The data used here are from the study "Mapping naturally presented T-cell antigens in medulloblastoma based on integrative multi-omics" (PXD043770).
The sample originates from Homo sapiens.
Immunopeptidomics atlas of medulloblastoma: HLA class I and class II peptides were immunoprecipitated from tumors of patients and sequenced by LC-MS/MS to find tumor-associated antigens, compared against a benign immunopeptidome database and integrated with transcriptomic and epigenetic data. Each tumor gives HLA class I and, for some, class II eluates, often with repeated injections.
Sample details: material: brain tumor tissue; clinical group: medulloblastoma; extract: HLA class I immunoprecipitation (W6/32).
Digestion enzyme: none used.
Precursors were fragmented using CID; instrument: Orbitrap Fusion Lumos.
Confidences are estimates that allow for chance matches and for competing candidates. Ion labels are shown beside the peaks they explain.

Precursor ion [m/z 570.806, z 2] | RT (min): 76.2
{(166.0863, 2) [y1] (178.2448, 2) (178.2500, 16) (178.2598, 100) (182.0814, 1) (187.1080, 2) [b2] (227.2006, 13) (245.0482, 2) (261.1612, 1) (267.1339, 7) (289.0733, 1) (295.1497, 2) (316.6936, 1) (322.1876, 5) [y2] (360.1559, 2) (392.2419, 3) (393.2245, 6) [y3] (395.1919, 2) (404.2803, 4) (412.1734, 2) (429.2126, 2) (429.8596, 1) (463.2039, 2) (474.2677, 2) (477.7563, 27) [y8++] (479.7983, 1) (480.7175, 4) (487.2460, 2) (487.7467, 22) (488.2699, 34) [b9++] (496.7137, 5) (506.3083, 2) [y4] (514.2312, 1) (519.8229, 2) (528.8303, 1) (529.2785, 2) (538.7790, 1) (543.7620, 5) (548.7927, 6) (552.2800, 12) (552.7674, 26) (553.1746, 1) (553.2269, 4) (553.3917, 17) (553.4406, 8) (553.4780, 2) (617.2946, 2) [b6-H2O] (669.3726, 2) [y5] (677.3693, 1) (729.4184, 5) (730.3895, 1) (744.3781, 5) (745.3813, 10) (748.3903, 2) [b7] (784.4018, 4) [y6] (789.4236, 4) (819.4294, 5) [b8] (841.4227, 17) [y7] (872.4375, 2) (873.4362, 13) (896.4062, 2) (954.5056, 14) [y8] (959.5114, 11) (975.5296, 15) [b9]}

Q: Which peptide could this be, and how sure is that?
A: SVIGDYLARF
Confidence: 0.99
Apparently also in the isolation window: M(ox)PFAPAIQTF, 2+, precursor 569.78. Ions: y2 267.1339, y3 395.1919, b4 463.2039, b7 744.3781, b8 872.4375